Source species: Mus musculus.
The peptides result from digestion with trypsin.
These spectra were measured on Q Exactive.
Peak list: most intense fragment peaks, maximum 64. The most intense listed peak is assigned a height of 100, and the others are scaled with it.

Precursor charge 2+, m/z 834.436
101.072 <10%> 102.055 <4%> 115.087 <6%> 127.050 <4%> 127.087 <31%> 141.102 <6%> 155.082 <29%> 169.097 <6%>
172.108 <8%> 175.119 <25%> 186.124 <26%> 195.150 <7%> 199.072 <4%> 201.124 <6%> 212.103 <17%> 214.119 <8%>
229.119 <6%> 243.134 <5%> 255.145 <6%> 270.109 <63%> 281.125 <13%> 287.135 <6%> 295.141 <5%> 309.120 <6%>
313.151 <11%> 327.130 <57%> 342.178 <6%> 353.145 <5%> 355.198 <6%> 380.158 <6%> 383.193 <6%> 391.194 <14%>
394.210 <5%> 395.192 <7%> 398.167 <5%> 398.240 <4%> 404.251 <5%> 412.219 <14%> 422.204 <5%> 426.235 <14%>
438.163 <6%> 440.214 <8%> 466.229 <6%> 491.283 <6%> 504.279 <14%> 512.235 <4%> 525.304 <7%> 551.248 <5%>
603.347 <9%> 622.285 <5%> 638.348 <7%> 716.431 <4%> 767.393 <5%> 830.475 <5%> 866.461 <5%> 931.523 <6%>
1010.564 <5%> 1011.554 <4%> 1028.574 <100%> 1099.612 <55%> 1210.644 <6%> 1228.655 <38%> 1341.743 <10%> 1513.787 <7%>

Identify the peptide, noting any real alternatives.
GPGDLEAPTNLVISER (almost certain, 99%)

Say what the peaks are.
175.119 = y1 | 391.194 = y3 | 504.279 = y4 | 603.347 = y5 | 716.431 = y6 | 830.475 = y7 | 931.523 = y8 | 1028.574 = y9 | 1099.612 = y10 | 1228.655 = y11 | 1341.743 = y12 | 1513.787 = y14 | 155.082 = b2 | 212.103 = b3 | 327.130 = b4 | 440.214 = b5 | 287.135 = y2-NH3 | 1010.564 = y9-H2O | 1011.554 = y9-NH3 | 1210.644 = y11-H2O | 309.120 = b4-H2O | 422.204 = b5-H2O | 551.248 = b6-H2O | 622.285 = b7-H2O | 127.087 = a2 | 412.219 = a5 | 141.102 = internal-AP-CO | 169.097 = internal-AP | 201.124 = internal-IS | 229.119 = internal-DL | 243.134 = internal-LE | 270.109 = internal-PGD | 295.141 = internal-PTN-H2O | 313.151 = internal-PTN | 383.193 = internal-PGDL | 426.235 = internal-PTNL | 512.235 = internal-PGDLE | 525.304 = internal-PTNLV | 102.055 = imm. E
Likely interfering peptide: NVQAEEMVEFSSGLK/2 at m/z 834.41, with 214.119 = b2 | 342.178 = b3 | 404.251 = y4 | 491.283 = y5 | 638.348 = y6 | 767.393 = y7 | 866.461 = y8